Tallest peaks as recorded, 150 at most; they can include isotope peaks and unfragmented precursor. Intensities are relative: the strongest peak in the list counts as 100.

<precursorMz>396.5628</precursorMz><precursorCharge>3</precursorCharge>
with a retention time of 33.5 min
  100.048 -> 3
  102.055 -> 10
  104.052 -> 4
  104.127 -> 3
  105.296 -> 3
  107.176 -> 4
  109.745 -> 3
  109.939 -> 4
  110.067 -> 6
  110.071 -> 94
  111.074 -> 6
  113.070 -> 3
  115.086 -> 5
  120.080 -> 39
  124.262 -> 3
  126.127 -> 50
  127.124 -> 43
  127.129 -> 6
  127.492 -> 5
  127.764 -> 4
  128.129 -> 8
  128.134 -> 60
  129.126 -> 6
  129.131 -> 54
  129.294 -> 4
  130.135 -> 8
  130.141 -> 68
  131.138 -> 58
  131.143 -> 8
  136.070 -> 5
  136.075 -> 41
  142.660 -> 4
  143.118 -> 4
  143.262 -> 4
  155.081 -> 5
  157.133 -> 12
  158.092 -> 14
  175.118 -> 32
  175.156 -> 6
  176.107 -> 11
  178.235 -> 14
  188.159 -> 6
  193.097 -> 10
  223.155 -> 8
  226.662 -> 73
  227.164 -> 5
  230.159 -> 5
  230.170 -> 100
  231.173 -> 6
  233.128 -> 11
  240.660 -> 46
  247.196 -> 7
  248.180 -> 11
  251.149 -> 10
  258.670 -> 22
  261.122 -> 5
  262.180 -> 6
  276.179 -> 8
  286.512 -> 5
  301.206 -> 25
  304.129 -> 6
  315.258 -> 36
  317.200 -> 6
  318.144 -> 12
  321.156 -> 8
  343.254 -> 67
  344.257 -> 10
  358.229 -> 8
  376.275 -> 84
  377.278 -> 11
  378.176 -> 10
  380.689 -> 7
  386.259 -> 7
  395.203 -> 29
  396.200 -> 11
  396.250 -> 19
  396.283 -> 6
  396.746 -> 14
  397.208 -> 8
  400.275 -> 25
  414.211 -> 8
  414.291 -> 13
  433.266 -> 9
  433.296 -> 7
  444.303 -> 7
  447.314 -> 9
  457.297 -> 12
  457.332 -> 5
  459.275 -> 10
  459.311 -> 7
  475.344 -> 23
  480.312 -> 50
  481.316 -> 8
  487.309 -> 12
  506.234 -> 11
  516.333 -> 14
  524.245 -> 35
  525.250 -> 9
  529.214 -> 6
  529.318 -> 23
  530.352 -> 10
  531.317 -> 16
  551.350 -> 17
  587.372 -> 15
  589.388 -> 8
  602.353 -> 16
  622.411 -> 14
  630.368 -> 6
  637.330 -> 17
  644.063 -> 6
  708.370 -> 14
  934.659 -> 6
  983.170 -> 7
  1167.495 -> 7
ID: (+229.16)-IHALEGYR
Confidence: confident
PTMs: a TMT 6/10/11-plex tag on the N-terminus
Monoisotopic mass: 1186.6661 Da
Backbone bonds with an ion: 5 of 7
From protein: Asparagine--tRNA ligase, cytoplasmic (NARS1, A0ABI7YM19)
Position in protein: 155-162
Residues whose order the peaks leave open: E5-Y7
Annotation: 102.055 (imm. E), 110.071 (imm. H), 111.074 (imm. H 13C), 126.127 (reporter ion), 127.124 (reporter ion), 127.129 (reporter ion), 128.129 (reporter ion), 128.134 (reporter ion), 129.126 (reporter ion), 129.131 (reporter ion), 130.135 (reporter ion), 130.141 (reporter ion), 131.138 (reporter ion), 131.143 (reporter ion), 136.075 (imm. Y), 158.092 (y1-NH3), 175.118 (y1), 230.170 (cleaved tag), 231.173 (cleaved tag 13C), 240.660 (b2++), 276.179 (b3++), 315.258 (a1), 321.156 (y2-NH3), 343.254 (b1), 344.257 (b1 13C), 378.176 (y3-NH3), 414.211 (y7-H2O++), 480.312 (b2), 481.316 (b2 13C), 506.234 (y4-H2O), 524.245 (y4), 525.250 (y4 13C), 551.350 (b3), 637.330 (y5), 708.370 (y6)

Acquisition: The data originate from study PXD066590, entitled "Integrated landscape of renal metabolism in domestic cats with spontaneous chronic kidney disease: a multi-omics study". The sample is from Felis catus. Recorded for this sample: material: kidney cortex. Digestion: trypsin. Acquisition was done on Orbitrap Fusion Lumos.